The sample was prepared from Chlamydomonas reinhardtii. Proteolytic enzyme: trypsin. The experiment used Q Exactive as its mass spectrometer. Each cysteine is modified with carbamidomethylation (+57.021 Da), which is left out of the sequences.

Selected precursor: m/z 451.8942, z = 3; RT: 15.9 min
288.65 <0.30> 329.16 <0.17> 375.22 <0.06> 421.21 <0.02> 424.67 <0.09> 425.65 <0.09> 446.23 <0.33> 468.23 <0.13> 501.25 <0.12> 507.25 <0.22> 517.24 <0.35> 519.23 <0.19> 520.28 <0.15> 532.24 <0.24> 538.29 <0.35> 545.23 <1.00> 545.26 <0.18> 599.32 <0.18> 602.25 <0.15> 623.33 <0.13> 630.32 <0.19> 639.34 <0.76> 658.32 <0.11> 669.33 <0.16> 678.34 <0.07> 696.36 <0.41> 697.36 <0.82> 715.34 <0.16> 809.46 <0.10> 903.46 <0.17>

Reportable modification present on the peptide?
The answer is no.

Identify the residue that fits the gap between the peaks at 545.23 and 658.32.
The residue matching the gap of 113.09 is leucine or isoleucine (L/I), residue mass 113.08.

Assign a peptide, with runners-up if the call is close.
GRDSEIGTYVEK (prob. 0.99)

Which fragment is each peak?
329.16: b3
375.22: y3
421.21: int. GTYV
517.24: a5
520.28: y4-H2O
538.29: y4
545.23: b5
630.32: a6
639.34: y5
658.32: b6
678.34: y6-H2O
696.36: y6
715.34: b7

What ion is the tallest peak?
Peak at m/z 545.23, assigned b5: the first 5 residues (GRDSE), charge 1+.

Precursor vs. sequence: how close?
Theoretical m/z = 451.8930, thus error = +2.6 ppm.

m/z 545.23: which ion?
Ion b5 is the peak at m/z 545.23: the first 5 residues (GRDSE), charge 1+.